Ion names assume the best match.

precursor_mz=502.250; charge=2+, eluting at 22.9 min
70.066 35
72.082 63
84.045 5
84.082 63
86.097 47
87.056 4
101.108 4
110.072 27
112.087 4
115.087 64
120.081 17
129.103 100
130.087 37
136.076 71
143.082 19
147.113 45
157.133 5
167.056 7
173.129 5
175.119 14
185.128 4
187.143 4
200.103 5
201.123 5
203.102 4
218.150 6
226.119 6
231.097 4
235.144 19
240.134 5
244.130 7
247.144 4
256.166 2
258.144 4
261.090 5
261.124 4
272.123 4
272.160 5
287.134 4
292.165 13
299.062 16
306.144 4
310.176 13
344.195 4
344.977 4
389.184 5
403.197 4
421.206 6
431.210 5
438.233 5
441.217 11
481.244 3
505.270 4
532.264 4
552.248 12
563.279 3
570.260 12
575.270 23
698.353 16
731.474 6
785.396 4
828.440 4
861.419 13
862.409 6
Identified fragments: 147.113 y1 +K; 310.176 y2 +Y; 441.217 y3 +M; 570.260 y4 +E; 698.353 y5 +K; 861.419 y6 +Y; 431.210 y6(2+); 143.082 b1 +[+43.0058]-V; 306.144 b2 +Y; 563.279 b4 +KE; 129.103 y1-H2O; 130.087 y1-NH3; 292.165 y2-H2O; 552.248 y4-H2O; 115.087 a1; 240.134 internal KE-H2O; 258.144 internal KE; 261.090 internal EM; 389.184 internal KEM; 403.197 internal YKE-H2O; 421.206 internal YKE; 72.082 imm(V); 84.045 imm(E-H2O); 84.082 imm(K-NH3); 101.108 imm(K); 136.076 imm(Y)
Suggested sequence: [+43.0058]-VYKEMYK [99%]
Molecular formula: C46H70N10O13S; Monoisotopic mass: 1002.4845 Da; Bonds covered: 6 of 6; Neutral mass: 1002.485 Da; Order not fixed by the main ion series: none

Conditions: Origin (species): Homo sapiens. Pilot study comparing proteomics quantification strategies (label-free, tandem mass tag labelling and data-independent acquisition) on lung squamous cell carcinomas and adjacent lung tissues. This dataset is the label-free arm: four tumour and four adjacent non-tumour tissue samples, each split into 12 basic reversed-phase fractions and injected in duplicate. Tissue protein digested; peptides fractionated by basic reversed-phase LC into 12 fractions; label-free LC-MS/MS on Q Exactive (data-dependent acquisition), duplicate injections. Conditions of this sample: material: lung tissue; clinical group: adjacent non-tumor lung; method: label-free LC-MS/MS, Q Exactive, basic reversed-phase fractionation; fraction: bRPLC fraction 07. Proteins were subjected to digestion with trypsin. The fragments were produced by HCD.